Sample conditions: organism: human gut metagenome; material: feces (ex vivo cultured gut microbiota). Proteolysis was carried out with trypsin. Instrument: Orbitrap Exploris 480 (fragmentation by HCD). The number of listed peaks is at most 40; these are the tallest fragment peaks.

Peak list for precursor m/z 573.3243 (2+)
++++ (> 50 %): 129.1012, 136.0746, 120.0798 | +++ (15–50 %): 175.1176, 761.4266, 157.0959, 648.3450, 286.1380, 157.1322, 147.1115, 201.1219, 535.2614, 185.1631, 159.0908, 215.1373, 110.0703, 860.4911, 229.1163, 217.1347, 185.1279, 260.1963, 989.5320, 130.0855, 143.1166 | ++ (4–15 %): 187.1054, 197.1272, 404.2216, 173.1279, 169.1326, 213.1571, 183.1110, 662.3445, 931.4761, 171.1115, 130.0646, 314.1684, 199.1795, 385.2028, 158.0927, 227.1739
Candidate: GVEVLLMTQR
How sure: 0.99
Mods: none
Chemical formula: C49H88N14O15S
Mass error: +5.8 ppm
Residues whose order the peaks leave open: G1-V2, T8-Q9
Peaks accounted for:
129.1012	a2
157.0959	b2
158.0927	y1-NH3
175.1176	y1
185.1631	internal-VL-CO
199.1795	internal-LL-CO
201.1219	internal-VE-CO
213.1571	internal-VL
227.1739	internal-LL
229.1163	internal-VE
286.1380	b3
385.2028	b4
404.2216	y3
535.2614	y4
648.3450	y5
761.4266	y6
860.4911	y7
989.5320	y8